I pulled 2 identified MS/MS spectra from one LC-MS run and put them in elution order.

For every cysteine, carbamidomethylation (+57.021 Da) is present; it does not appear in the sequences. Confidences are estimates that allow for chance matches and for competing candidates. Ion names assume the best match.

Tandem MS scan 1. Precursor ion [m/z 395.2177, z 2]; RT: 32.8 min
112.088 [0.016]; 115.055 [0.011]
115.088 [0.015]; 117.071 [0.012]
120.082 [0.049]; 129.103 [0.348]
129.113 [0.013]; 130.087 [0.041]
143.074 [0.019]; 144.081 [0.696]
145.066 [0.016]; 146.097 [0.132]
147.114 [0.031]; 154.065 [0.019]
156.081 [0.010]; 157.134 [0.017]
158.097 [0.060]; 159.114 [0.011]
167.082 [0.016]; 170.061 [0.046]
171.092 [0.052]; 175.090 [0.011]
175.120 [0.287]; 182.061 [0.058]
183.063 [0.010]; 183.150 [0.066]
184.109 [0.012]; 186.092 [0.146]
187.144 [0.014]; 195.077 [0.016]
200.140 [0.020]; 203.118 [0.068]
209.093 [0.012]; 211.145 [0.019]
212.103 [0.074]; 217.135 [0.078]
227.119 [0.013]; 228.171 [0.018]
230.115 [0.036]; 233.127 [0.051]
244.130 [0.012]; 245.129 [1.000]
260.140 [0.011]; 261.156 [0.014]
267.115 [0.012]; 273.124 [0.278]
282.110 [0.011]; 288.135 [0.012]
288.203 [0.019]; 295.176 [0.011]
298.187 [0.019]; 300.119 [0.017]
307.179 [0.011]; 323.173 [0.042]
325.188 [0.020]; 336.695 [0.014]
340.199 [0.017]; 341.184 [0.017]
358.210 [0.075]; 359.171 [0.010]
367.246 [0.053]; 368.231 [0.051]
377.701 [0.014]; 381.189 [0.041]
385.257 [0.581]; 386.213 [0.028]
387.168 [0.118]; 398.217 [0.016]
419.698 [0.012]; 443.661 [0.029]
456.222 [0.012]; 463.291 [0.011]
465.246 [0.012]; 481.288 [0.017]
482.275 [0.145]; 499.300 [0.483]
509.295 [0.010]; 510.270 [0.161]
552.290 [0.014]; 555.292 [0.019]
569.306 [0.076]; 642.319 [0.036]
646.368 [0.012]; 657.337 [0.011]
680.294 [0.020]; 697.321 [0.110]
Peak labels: R-NH3 immonium at 112.088, F immonium at 120.082, R immonium at 129.113, y1 at 175.120, b2-H2O at 273.124, y2 at 288.203, NPI internal at 325.188, FNP internal at 359.171, y3-H2O at 367.246, y3-NH3 at 368.231, y3 at 385.257, parent-H2O^2 at 386.213, b3-H2O at 387.168, y4-H2O at 481.288, y4-NH3 at 482.275, y4 at 499.300, y5 at 646.368
Hits:
1. (+42.01)-TFNPIR 99%

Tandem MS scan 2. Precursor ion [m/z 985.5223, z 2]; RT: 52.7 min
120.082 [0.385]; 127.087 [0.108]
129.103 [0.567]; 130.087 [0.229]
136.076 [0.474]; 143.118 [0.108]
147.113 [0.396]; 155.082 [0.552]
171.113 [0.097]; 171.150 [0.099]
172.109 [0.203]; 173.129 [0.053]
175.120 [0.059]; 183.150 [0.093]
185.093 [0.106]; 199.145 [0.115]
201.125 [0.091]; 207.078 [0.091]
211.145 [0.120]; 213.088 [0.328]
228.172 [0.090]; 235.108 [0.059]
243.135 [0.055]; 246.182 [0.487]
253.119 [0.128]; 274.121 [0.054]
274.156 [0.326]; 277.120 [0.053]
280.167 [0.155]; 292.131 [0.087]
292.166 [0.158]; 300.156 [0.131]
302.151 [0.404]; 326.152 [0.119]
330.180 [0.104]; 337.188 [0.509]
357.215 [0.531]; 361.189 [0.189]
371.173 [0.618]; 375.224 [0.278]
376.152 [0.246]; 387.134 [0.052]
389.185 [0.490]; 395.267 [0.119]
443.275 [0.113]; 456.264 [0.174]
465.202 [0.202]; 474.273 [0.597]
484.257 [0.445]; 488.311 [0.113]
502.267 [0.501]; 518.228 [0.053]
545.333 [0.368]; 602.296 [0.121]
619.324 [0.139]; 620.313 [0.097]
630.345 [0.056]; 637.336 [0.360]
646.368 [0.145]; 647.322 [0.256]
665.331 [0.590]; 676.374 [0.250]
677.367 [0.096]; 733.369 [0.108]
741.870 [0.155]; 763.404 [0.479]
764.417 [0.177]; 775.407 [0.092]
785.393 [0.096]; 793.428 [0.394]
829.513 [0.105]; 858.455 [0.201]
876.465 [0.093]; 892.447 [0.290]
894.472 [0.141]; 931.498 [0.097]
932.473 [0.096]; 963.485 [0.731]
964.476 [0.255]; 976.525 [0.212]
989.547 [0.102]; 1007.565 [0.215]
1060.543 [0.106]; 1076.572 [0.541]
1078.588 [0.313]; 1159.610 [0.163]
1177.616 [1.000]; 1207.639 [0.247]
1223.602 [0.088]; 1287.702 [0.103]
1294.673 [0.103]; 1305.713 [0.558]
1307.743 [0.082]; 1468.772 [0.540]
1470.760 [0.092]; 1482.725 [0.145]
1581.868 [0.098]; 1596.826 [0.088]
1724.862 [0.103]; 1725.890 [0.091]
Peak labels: F immonium at 120.082, a2 at 127.087, y1-H2O at 129.103, y1-NH3 at 130.087, Y immonium at 136.076, GI-CO internal at 143.118, y1 at 147.113, b2 at 155.082, GI internal at 171.113, SL-CO internal at 173.129, SL internal at 201.125, y2-H2O at 228.172, FS internal at 235.108, IE internal at 243.135, y2 at 246.182, GFS-H2O internal at 274.121, a3 at 274.156, GFS internal at 292.131, YK internal at 292.166, GIE internal at 300.156, b3 at 302.151, y3-H2O at 357.215, a4 at 361.189, b4-H2O at 371.173, y3 at 375.224, b4 at 389.185, a5 at 474.273, b5-H2O at 484.257, y4 at 488.311, b5 at 502.267, y5 at 545.333, a6 at 637.336, b6-H2O at 647.322, b6 at 665.331, y6 at 676.374, b14^2 at 741.870, y7 at 763.404, b7 at 793.428, b8-H2O at 876.465, y8 at 892.447, b8 at 894.472, y9 at 963.485, parent-H2O^2 at 976.525, b9-H2O at 989.547, b9 at 1007.565, y10 at 1076.572, b10 at 1078.588, y11-H2O at 1159.610, y11 at 1177.616, b11 at 1207.639, y12-H2O at 1287.702, b12 at 1294.673, y12 at 1305.713, y13 at 1468.772, b14 at 1482.725, y14 at 1581.868, b16 at 1724.862
Hits:
1. PGFSLYKTLAESMGIEVK 99%

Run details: Organism: Homo sapiens. The proteins were cleaved with trypsin. The experiment used HCD for fragmentation.